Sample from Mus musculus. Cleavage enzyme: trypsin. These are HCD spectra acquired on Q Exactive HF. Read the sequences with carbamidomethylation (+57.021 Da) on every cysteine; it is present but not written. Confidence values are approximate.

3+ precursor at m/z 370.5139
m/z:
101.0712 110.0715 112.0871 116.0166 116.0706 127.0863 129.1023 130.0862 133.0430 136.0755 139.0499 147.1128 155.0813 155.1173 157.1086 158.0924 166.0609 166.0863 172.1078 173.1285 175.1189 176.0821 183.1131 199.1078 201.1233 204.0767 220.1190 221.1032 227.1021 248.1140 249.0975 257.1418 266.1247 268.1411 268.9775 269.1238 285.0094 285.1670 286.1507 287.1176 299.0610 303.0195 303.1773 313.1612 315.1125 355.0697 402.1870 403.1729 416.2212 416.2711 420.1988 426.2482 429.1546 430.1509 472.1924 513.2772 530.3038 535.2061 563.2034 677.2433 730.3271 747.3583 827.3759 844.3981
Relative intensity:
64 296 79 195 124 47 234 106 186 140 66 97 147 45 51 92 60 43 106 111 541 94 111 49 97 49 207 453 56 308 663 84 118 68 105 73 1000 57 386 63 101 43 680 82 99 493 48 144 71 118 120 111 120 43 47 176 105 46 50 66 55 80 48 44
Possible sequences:
1. QHPGCNIQR	99%
Modified residues: only the fixed ones
Formula: C44H72N18O14S
Theoretical neutral mass: 1108.5196 Da
Error: +0.2 ppm
Explained intensity: 50%
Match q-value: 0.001
Protein match: NACHT, LRR and PYD domains-containing protein 3 (Nlrp3, Q8R4B8)
Position in protein: 763-771
Organism: Mus musculus
Observed mass: 1108.520 Da
Peptide ends: one end was not made by the enzyme
Order not fixed by the main ion series: Q1-H2, N6-I7
Ions assigned: 101.0712 (a(1)), 110.0715 (imm. H), 112.0871 (imm. R-NH3), 127.0863 (int(PG-CO)), 133.0430 (imm. C(cam)), 155.0813 (int(PG)), 157.1086 (y(1)-H2O), 158.0924 (y(1)-NH3), 175.1189 (y(1)), 248.1140 (b(2)-H2O), 249.0975 (b(2)-NH3), 257.1418 (y(4)-NH3 2+), 266.1247 (b(2)), 285.1670 (y(2)-H2O), 286.1507 (y(2)-NH3), 303.1773 (y(2)), 315.1125 (int(PGC)), 402.1870 (b(4)-H2O), 403.1729 (b(4)-NH3), 420.1988 (b(4)), 429.1546 (int(PGCN)), 513.2772 (y(4)-NH3), 530.3038 (y(4)), 563.2034 (b(5)-NH3), 677.2433 (b(6)-NH3), 730.3271 (y(6)-NH3), 747.3583 (y(6)), 827.3759 (y(7)-NH3)